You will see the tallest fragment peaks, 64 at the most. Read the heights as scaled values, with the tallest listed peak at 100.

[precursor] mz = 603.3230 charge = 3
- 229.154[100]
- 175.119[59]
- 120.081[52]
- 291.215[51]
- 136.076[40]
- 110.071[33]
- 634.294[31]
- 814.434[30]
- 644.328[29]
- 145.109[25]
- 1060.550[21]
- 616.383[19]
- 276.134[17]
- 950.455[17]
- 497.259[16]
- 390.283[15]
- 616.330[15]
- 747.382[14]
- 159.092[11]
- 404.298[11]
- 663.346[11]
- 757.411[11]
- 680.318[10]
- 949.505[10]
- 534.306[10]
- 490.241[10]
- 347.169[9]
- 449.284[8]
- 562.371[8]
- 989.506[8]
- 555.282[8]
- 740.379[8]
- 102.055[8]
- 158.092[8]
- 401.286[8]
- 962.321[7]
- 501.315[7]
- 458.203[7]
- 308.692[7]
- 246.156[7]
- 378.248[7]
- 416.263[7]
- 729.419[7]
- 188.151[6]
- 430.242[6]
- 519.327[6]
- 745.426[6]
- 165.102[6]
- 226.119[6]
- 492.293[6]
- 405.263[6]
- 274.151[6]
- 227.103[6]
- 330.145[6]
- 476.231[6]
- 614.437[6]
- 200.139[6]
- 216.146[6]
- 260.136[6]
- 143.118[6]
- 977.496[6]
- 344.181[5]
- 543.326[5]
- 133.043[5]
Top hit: [+144.1021]-FLEETEGIEPEVK[+144.1021]
Conf.: almost certain
Modified residues: an iTRAQ 4-plex tag on the N-terminus and an iTRAQ 4-plex tag on K13
Ions assigned: 102.055 [immonium E] | 120.081 [immonium F] | 145.109 [cleaved tag] | 291.215 [y1] | 308.692 [y4^2+] | 390.283 [y2] | 405.263 [b2] | 501.315 [y3-H2O] | 519.327 [y3] | 534.306 [b3] | 616.383 [y4] | 663.346 [b4] | 745.426 [y5] | 950.455 [b7]

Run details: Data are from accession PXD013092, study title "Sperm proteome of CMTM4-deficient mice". The sample was prepared from Mus musculus. Sample conditions: material: sperm; itraq mix: Cmtm4 knockout and wild type. Digestion: trypsin. These spectra were measured on Q Exactive.